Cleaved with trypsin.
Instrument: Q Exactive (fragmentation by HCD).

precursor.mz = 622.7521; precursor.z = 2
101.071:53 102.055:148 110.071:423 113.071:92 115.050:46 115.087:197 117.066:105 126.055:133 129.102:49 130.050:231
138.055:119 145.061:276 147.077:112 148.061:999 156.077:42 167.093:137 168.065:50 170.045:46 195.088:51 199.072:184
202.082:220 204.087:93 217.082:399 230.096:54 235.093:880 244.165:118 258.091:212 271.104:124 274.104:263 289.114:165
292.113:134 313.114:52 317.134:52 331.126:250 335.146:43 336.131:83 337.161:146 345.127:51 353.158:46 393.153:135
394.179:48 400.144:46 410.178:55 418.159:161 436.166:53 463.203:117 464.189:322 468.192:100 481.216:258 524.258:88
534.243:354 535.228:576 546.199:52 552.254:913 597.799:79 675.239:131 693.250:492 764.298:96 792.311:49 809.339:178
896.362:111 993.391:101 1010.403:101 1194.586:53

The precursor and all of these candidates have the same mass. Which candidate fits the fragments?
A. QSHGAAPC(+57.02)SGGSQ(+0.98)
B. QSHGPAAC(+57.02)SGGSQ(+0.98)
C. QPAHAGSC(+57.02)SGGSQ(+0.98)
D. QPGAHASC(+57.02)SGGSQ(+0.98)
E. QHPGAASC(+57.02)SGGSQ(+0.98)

It is A, QSHGAAPC(+57.02)SGGSQ(+0.98). Counting the matched b and y ions gives 13 for A, 9 for B, 7 for C, 7 for D and 7 for E.

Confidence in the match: 99%
Marked peaks: 101.071: a1, 110.071: Imm-H, 115.050: int. GG, 117.066: int. SG-CO, 130.050: y1-H2O, 145.061: int. SG, 148.061: y1, 167.093: int. HG-CO, 195.088: int. HG, 199.072: b2-NH3, 202.082: int. SGG, 217.082: y2-H2O, 230.096: int. PC(+57.02)-CO, 235.093: y2, 258.091: int. PC(+57.02), 274.104: y3-H2O, 289.114: int. SGGS, 292.113: y3, 331.126: y4-H2O, 335.146: b3-H2O, 336.131: b3-NH3, 337.161: int. HGAA, 353.158: b3, 393.153: b4-NH3, 410.178: b4, 418.159: y5-H2O, 436.166: y5, 463.203: b5-H2O, 464.189: b5-NH3, 468.192: b10-H2O 2+, 481.216: b5, 524.258: a6, 534.243: b6-H2O, 535.228: b6-NH3, 546.199: int. PC(+57.02)SGGS, 552.254: b6, 675.239: y7-H2O, 693.250: y7, 764.298: y8, 792.311: b8-NH3, 809.339: b8, 896.362: b9, 993.391: b11-NH3, 1010.403: b11